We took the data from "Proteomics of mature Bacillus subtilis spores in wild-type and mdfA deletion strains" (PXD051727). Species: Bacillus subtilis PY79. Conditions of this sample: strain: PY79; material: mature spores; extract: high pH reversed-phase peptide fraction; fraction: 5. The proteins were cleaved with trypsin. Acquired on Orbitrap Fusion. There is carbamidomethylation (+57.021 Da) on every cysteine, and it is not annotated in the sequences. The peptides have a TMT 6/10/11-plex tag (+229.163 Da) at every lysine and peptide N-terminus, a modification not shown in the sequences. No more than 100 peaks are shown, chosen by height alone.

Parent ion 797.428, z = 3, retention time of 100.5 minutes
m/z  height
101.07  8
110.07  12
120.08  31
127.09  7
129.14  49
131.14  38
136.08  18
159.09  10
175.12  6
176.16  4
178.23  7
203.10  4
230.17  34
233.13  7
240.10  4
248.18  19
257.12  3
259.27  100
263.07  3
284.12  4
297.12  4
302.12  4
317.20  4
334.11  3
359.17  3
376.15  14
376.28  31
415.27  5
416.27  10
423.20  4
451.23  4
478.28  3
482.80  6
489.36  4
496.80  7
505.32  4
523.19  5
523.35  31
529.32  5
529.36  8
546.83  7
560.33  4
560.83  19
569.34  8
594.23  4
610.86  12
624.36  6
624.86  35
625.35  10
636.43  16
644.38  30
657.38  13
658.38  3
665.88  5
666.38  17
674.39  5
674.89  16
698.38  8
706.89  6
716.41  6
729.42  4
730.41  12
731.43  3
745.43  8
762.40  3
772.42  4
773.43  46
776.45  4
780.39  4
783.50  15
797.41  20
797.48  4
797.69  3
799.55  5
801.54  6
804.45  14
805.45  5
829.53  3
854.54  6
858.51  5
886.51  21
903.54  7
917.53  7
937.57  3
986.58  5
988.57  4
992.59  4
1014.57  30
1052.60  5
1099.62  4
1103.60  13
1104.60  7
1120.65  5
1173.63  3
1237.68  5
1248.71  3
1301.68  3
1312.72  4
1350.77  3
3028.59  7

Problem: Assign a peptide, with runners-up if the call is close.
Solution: SVIDELQPYDM(ox)AFIFK
Confidence: 99%

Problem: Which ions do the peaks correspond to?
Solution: 376.28 = y1 | 523.35 = y2 | 636.43 = y3 | 783.50 = y4 | 854.54 = y5 | 317.20 = b1 | 416.27 = b2 | 529.36 = b3 | 644.38 = b4 | 773.43 = b5 | 886.51 = b6 | 1014.57 = b7 | 937.57 = y6-CH4SO | 1052.60 = y7-CH4SO | 1312.72 = y9-CH4SO | 745.43 = a5 | 858.51 = a6 | 986.58 = a7 | 334.11 = internal DM(ox)A | 376.15 = internal PYD | 523.19 = internal PYDM(ox) | 594.23 = internal PYDM(ox)A | 101.07 = imm(Q) | 120.08 = imm(F) | 136.08 = imm(Y) | 230.17 = intact tag | 129.14 = reporter | 131.14 = reporter